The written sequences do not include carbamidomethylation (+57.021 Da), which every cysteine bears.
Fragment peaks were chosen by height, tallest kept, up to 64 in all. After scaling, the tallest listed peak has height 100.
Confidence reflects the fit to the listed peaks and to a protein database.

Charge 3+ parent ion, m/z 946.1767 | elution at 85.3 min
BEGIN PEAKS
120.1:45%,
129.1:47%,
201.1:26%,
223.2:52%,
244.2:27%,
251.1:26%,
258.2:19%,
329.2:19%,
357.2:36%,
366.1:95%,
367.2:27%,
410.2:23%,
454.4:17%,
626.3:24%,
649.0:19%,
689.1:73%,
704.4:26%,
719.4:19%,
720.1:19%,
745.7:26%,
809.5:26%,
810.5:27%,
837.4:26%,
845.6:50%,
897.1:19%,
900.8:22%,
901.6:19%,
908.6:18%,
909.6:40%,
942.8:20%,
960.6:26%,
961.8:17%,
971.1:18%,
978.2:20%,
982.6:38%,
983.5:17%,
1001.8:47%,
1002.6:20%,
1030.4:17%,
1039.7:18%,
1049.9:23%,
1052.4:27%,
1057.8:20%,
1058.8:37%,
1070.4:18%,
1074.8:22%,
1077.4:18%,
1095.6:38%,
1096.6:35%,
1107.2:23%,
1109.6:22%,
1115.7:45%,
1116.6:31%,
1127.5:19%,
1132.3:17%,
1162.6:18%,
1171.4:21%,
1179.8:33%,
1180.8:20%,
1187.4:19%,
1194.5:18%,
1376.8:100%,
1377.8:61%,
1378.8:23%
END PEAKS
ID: SYDLQDLLAQAELPAILHTELNLQK
Probability correct: 0.99
Other contenders: none in contention
PTMs: none; Theoretical neutral mass: 2835.5018 Da; Mass error: +2.3 ppm; Backbone bonds with an ion: 11 of 24; Protein: Angiotensinogen (AGT, P01019); Organism: Homo sapiens; Observed mass: 2835.508 Da; Cleavage: one end was not made by the enzyme; Order taken from the database: S1-Y2, D6-L7, L8-A9, Q10-A11, P14-I16, H18-K25
Peaks accounted for:
129.1	y1-H2O+
223.2	a2+
251.1	b2+
258.2	y2-NH3+
366.1	b3+
367.2	b3+ 13C
689.1	y12++
704.4	b6-H2O+
745.7	y13++
810.5	y14++
845.6	y7+ or y15++
909.6	y16++
982.6	y8+
983.5	y8+ 13C
1001.8	y18++
1095.6	y9+
1115.7	y20++
1179.8	y21++
1376.8	y12+
1377.8	y12+ 13C

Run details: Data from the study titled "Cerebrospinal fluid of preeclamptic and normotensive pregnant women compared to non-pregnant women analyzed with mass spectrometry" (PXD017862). The sample was taken from Homo sapiens. CSF (1 mL) taken before anesthetic administration, centrifuged within one hour, stored at -80 °C; label-free LC-MS/MS on an Orbitrap Fusion Lumos. Conditions of this sample: material: cerebrospinal fluid. Digestion protease: trypsin. Run on Orbitrap Fusion Lumos, fragmented with HCD. The fragment scans are low resolution (about ±0.5 m/z).